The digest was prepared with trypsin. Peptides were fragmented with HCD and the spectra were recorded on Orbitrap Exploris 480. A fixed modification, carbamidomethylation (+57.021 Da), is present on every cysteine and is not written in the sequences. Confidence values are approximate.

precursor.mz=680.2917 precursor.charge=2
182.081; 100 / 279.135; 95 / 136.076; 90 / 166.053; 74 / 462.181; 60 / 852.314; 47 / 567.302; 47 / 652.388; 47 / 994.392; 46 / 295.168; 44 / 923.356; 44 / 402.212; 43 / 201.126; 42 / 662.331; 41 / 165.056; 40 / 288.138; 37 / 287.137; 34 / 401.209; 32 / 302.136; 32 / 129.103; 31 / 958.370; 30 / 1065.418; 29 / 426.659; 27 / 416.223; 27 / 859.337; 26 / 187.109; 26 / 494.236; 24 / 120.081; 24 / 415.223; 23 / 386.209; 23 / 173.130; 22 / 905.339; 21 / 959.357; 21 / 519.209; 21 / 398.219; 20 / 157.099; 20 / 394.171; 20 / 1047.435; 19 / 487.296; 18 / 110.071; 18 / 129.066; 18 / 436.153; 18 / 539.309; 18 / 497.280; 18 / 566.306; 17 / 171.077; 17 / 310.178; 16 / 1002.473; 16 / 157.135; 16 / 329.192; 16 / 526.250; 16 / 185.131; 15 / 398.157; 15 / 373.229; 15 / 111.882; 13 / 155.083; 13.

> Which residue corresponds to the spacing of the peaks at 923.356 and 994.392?
The peaks are 71.036 apart, matching alanine (A) with residue mass 71.037.

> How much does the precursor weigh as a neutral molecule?
First m/z − 1.00728, then × 2: 1358.569 Da.

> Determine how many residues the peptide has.
13 residues in total.

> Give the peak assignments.
182.081 -> y1, 136.076 -> imm Y, 852.314 -> b8, 994.392 -> b10, 295.168 -> y2, 923.356 -> b9, 1065.418 -> b11, 905.339 -> b9-H2O, 519.209 -> b5, 1047.435 -> b11-H2O, 171.077 -> b2-H2O

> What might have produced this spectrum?
STSQDEM(ox)GAAAIY (high, 99%)

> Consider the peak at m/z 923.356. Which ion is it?
Identity of m/z 923.356: b9 - the first 9 residues (STSQDEMGA), charge 1+.